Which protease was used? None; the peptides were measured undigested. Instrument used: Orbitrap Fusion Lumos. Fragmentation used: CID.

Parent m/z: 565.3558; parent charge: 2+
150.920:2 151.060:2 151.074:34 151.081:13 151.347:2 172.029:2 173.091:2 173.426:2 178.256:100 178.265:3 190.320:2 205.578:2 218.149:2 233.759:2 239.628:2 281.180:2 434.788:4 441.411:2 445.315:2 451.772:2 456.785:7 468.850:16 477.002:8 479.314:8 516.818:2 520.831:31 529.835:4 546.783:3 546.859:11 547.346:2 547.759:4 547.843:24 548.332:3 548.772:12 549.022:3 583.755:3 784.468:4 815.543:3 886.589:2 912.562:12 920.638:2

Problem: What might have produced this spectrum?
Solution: TAAAGGKKVKKA
Match confidence: 99%

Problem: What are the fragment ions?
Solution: 173.091 (b2) | 218.149 (y2) | 445.315 (y4) | 456.785 (b10(2+)) | 479.314 (y10(2+)) | 520.831 (b11(2+)) | 784.468 (b9) | 815.543 (y8) | 886.589 (y9) | 912.562 (b10)

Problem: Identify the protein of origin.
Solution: Histone H1.10 (H1-10, Q92522), residues 189 to 200.

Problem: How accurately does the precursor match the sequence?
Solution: The deviation from the calculated m/z of 565.3562 is -0.7 ppm.

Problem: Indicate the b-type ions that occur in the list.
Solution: b2, b9, b10 and b11.

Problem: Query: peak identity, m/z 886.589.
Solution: The identity of the m/z 886.589 peak is y9: the last 9 residues (AGGKKVKKA), charge 1+.